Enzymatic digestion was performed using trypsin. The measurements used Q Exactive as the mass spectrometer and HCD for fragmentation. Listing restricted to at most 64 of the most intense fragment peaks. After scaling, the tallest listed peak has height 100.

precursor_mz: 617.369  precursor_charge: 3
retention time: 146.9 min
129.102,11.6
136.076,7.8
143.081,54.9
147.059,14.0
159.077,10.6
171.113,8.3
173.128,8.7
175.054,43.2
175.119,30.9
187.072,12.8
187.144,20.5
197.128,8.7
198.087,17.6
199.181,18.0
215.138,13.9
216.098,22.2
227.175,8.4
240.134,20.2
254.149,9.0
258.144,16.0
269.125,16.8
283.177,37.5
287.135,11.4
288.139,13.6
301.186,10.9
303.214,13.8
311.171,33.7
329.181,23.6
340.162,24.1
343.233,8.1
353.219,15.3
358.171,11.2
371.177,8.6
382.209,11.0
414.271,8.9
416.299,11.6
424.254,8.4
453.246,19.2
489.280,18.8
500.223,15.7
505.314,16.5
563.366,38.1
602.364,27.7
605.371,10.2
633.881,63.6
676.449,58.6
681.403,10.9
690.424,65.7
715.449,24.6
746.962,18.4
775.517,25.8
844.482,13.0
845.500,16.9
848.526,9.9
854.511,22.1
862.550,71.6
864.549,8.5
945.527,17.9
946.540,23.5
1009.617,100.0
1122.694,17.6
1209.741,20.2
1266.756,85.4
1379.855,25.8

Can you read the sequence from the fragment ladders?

Charge 3+ and m/z 617.369 put the neutral mass of the precursor at 1849.085 Da.

Start at 19.018 (water plus a proton) and follow the y series from the C-terminus:
y1 175.119: +156.101 = R
y2 303.214: +128.095 = K
y3 416.299: +113.085 = L/I
y4 563.366: +147.067 = F
y5 676.449: +113.083 = L/I
y6 775.517: +99.068 = V
y7 862.550: +87.033 = S
y8 1009.617: +147.067 = F
y9 1122.694: +113.077 = L/I
y10 1209.741: +87.047 = S
y11 1266.756: +57.015 = G
The whole peptide (MH+) lies 583.34 above the last y ion, matching a gap, not read here

The b ladder begins at 1.007 (a proton) and is read from the N-terminus:
b2 143.081: +142.074 = tentatively A + A
b 358.171: +215.090 = possibly N + T, or Q + S

Between the cleavages of b 358.171 and y 1266.756, by the precursor mass: 226.17 = tentatively L/I + L/I

Together the steps give [142.074 Da][215.090 Da][226.17 Da]GSLFSVLFLKR, with each open stretch written as its mass. Read L as L or I.

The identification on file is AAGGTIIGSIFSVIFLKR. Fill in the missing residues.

AA weighs 142.074, for the gap of 142.074.
GGT weighs 215.091, for the gap of 215.090.
II weighs 226.168, for the gap of 226.17.
Total: 1849.083 Da calculated, 1849.085 Da from the precursor.

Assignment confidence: very strong
Peak labels: b2 at 143.081, int(GT) at 159.077, int(IG) at 171.113, y1 at 175.119, int(TI-28) at 187.144, int(TI-18) at 197.128, int(GGT-18) at 198.087, int(II-28) at 199.181, int(TI) at 215.138, int(GGT) at 216.098, int(II) at 227.175, int(IGS-18) at 240.134, int(IGS) at 258.144, int(AGGT) at 287.135, y2 at 303.214, int(GGTI) at 329.181, b5-18 at 340.162, b5 at 358.171, y3 at 416.299, b6-18 at 453.246, y8^2 at 505.314, y4 at 563.366, y10^2 at 605.371, y11^2 at 633.881, y5 at 676.449, y12^2 at 690.424, y13^2 at 746.962, y6 at 775.517, y16-18^2 at 845.500, y16^2 at 854.511, y7 at 862.550, y8 at 1009.617, y9 at 1122.694, y10 at 1209.741, y11 at 1266.756